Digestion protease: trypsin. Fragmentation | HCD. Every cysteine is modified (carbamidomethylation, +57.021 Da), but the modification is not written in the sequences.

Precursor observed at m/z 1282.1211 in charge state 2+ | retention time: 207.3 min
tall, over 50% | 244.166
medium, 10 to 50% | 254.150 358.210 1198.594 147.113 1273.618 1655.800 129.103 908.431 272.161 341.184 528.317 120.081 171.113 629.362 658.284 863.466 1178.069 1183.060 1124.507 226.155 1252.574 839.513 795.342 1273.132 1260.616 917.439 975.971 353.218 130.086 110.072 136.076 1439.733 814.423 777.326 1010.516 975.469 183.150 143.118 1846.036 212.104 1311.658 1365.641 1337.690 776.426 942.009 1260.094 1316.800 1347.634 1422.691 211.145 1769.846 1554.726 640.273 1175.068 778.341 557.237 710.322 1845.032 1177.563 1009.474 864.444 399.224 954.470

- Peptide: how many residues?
  The peptide is 23 residues long.

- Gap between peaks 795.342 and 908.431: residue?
  Spacing 113.089 -> leucine or isoleucine (L/I), residue mass 113.084.

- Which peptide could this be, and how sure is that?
  TPGTWN[Deamidated]HITDQIGMFSFTGLNPK
Posterior probability: 99%

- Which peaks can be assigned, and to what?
  110.072 imm H, 120.081 imm F, 129.103 y1-18, 130.086 y1-17, 147.113 y1, 171.113 a2, 212.104 int NP, 226.155 y2-18, 244.166 y2, 254.150 int TGL-18, 272.161 int TGL, 341.184 y3-17, 358.210 y3, 528.317 y5, 557.237 int PGTWN[Deamidated], 629.362 y6, 640.273 b6-18, 658.284 b6, 776.426 y7, 777.326 b7-18, 795.342 b7, 863.466 y8, 908.431 b8, 1009.474 b9, 1010.516 y9, 1124.507 b10, 1183.060 y21(2+), 1198.594 y11, 1252.574 b11, 1273.132 p-18(2+), 1273.618 p-17(2+), 1311.658 y12, 1347.634 b12-18, 1365.641 b12, 1422.691 b13, 1439.733 y13, 1655.800 y15